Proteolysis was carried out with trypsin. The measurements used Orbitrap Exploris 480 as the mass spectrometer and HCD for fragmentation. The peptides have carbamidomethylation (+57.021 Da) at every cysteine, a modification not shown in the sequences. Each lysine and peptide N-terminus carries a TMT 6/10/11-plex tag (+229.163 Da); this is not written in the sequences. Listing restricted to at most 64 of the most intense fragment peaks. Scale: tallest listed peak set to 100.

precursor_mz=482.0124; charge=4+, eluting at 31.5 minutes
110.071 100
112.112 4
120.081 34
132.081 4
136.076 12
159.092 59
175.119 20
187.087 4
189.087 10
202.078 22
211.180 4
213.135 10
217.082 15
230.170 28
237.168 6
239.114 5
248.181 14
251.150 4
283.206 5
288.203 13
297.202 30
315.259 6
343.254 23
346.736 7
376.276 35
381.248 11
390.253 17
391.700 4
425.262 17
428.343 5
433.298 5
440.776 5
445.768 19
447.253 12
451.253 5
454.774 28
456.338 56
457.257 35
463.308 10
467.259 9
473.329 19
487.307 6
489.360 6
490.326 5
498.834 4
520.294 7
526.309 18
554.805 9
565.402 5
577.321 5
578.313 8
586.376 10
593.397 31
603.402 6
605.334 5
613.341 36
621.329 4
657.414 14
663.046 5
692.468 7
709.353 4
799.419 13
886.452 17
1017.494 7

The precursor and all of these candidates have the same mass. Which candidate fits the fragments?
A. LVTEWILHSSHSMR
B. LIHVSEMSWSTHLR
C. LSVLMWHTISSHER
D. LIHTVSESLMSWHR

Answer: B, LIHVSEMSWSTHLR.

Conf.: 99%
Peak identities:
110.071: imm(H)
159.092: imm(W)
175.119: y1
189.087: internal ST
213.135: y3++
217.082: internal SE
230.170: intact tag
239.114: internal TH
251.150: internal IH
288.203: y2
297.202: b3++
315.259: a1
343.254: b1
346.736: b4++
381.248: b5-H2O++
390.253: b5++
391.700: y6-NH3++
425.262: y3
428.343: a2
445.768: b6-H2O++
454.774: b6++
456.338: b2
520.294: b7++
526.309: y4
554.805: b8-H2O++
565.402: a3
593.397: b3
613.341: y5
692.468: b4
799.419: y6
886.452: y7
1017.494: y8